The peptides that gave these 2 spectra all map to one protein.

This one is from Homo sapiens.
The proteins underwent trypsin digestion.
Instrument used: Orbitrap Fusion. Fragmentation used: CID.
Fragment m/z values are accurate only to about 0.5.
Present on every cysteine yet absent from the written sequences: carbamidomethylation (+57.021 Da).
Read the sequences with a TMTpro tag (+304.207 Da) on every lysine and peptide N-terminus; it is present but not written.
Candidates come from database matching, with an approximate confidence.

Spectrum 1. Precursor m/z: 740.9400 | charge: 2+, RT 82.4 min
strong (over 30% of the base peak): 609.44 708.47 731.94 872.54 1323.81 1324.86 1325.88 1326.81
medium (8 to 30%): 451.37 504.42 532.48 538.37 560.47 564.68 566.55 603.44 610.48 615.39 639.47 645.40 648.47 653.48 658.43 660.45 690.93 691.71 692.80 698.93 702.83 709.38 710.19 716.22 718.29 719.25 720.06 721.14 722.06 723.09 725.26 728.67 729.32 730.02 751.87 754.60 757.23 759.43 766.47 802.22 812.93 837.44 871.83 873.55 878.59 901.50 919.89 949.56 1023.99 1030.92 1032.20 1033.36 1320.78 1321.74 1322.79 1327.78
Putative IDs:
  GGLAGPDGTK (98%)
Matched peaks: b7 = 872.54, y3 = 609.44, parent-H2O²⁺ = 731.94, y6 = 878.59, y7 = 949.56, b5 = 660.45, b3 = 532.48, b4 = 603.44, y1 = 451.37, y3 iso1 = 610.48, y9²⁺ = 560.47, b7 iso1 = 873.55, a3 = 504.42

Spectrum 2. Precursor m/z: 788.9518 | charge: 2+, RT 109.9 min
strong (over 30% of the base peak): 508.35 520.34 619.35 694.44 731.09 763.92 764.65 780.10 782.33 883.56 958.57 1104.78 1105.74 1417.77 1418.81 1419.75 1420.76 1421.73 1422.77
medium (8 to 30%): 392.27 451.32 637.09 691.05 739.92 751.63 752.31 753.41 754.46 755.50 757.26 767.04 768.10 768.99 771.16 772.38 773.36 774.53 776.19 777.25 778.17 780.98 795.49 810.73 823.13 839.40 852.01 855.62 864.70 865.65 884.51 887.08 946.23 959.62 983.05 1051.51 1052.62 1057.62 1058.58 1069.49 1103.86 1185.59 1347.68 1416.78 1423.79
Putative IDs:
  SGAVYTWGK (99%)
Matched peaks: y5 = 958.57, parent-H2O²⁺ = 780.10, y2 = 508.35, b4 = 619.35, y3 = 694.44, b3 = 520.34, b6 = 883.56, b5 = 782.33, y1 = 451.32, y5 iso1 = 959.62, y8 = 1185.59, b7 = 1069.49, b6 iso1 = 884.51, a5 = 754.46, y4 = 795.49, y6 = 1057.62, b7-H2O = 1051.51, b1 = 392.27, b7-H2O iso1 = 1052.62

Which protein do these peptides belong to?
E3 ubiquitin-protein ligase HERC2 (HERC2, O95714).